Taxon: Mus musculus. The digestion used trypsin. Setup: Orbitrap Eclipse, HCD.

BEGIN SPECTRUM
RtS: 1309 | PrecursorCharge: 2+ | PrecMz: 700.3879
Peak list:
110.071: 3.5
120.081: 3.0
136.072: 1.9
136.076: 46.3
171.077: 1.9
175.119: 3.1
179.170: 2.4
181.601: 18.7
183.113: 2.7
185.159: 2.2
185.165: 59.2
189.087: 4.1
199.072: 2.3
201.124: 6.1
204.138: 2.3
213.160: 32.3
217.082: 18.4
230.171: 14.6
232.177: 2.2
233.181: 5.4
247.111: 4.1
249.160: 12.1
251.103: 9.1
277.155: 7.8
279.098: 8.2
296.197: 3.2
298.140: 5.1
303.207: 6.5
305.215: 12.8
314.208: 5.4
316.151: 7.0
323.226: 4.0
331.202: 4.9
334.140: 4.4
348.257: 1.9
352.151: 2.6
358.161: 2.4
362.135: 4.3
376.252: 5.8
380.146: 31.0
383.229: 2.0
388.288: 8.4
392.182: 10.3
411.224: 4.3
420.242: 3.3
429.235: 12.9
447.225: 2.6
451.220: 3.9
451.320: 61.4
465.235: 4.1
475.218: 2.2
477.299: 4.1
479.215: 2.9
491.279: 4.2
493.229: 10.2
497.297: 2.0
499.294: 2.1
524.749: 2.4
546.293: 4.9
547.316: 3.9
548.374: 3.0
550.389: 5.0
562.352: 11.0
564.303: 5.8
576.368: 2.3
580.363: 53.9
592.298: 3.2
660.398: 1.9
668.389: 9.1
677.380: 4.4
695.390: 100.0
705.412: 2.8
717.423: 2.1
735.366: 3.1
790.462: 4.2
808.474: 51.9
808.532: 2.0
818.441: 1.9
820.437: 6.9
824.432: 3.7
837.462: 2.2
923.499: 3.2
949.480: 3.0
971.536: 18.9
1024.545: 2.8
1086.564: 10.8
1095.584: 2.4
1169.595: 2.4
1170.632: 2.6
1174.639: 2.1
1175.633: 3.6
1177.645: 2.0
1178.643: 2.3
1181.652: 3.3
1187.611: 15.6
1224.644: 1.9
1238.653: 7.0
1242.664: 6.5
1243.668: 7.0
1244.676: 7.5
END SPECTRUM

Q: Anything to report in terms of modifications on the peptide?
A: Yes. Modification(s): a TMTpro tag on K9.

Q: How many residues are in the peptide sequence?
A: Number of residues: 9.

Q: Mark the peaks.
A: 451.320 is y_1 +K[TMTpro]; 580.363 is y_2 +E; 695.390 is y_3 +D; 808.474 is y_4 +L; 971.536 is y_5 +Y; 1086.564 is y_6 +D; 1187.611 is y_7 +T; 213.160 is b_2 +LV; 314.208 is b_3 +T; 429.235 is b_4 +D; 592.298 is b_5 +Y; 562.352 is y_2-H2O; 677.380 is y_3-H2O; 790.462 is y_4-H2O; 1169.595 is y_7-H2O; 296.197 is b_3-H2O; 411.224 is b_4-H2O; 185.165 is a_2; 564.303 is a_5; 183.113 is internal VT-H2O; 189.087 is internal TD-CO; 199.072 is internal TD-H2O; 201.124 is internal VT; 217.082 is internal TD; 249.160 is internal YL-CO; 251.103 is internal DY-CO; 277.155 is internal YL; 279.098 is internal DY; 298.140 is internal VTD-H2O; 316.151 is internal VTD; 358.161 is internal LDE; 362.135 is internal TDY-H2O; 380.146 is internal TDY; 392.182 is internal DYL; 479.215 is internal VTDY; 493.229 is internal TDYL; 136.076 is imm. Y; 305.215 is intact tag

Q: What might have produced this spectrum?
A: LVTDYLDEK[TMTpro]
Assignment confidence: almost certain, 99%
Close rivals: nothing close

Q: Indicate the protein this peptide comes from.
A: Tubulin-specific chaperone D (Tbcd, Q8BYA0), residues 644 to 652.

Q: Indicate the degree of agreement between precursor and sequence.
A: Error +3.2 ppm vs. calculated m/z 700.3856.